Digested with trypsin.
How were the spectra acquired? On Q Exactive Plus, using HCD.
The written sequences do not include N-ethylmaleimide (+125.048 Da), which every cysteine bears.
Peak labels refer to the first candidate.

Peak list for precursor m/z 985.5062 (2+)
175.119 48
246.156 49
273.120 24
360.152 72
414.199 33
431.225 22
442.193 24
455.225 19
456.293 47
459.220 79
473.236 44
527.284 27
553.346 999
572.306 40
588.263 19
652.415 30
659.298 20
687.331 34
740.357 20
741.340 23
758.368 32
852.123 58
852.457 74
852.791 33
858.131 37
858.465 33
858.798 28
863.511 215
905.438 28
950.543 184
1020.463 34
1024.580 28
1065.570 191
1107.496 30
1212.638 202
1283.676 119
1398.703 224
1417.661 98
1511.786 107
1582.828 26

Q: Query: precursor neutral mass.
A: Evaluating 2 × (m/z − 1.00728) gives 1968.998 Da.

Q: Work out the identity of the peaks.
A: 175.119 = y_1 +R, 246.156 = y_2 +A, 456.293 = y_4 +PL, 553.346 = y_5 +P, 652.415 = y_6 +V, 863.511 = y_8 +PN, 950.543 = y_9 +S, 1065.570 = y_10 +D, 1212.638 = y_11 +F, 1283.676 = y_12 +A, 1398.703 = y_13 +D, 1511.786 = y_14 +L, 1582.828 = y_15 +A, 459.220 = b_5, 572.306 = b_6 +L, 687.331 = b_7 +D, 758.368 = b_8 +A, 905.438 = b_9 +F, 1020.463 = b_10 +D, 1107.496 = b_11 +S, 1417.661 = b_14 +PNV, 442.193 = b_5-NH3, 740.357 = b_8-H2O, 741.340 = b_8-NH3, 431.225 = a_5, 273.120 = int(SNA), 360.152 = int(SSNA), 414.199 = int(NALD)

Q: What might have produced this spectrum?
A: VSSNALDAFDSPNVPPLAR
Certainty: firm, 99%
Other possibilities: n/a

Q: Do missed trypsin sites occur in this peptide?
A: Count: 0.

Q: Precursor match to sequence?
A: Against the calculated m/z of 985.5025, the error is +3.7 ppm.

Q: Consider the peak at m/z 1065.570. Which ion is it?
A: That's y_10 at m/z 1065.570, in other words the last 10 residues (DSPNVPPLAR), charge 1+.